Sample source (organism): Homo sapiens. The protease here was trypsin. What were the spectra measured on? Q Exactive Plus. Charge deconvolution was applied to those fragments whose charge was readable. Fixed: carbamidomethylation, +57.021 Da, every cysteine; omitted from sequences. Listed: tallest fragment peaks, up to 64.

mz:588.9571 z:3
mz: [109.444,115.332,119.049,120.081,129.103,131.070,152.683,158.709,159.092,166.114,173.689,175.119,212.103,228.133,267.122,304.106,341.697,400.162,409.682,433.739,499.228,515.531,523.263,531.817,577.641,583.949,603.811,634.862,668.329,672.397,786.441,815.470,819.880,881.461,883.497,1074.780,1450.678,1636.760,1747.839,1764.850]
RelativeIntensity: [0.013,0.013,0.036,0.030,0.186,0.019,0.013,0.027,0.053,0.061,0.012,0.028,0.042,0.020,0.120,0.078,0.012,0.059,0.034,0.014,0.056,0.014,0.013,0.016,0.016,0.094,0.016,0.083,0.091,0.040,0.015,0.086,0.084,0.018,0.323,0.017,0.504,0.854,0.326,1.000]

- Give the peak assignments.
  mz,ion
175.119,y1 +R
166.114,y2^2+ +R
815.470,y6
603.811,y9^2+ +FED
668.329,y10^2+ +E
1450.678,y11 +D
1636.760,y12 +W
1764.850,precursor
120.081,Imm-F
159.092,Imm-W

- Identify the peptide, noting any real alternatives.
  KWDEFEDILEERR [99%]

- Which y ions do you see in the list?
  y1, y2, y6, y9, y10, y11 and y12.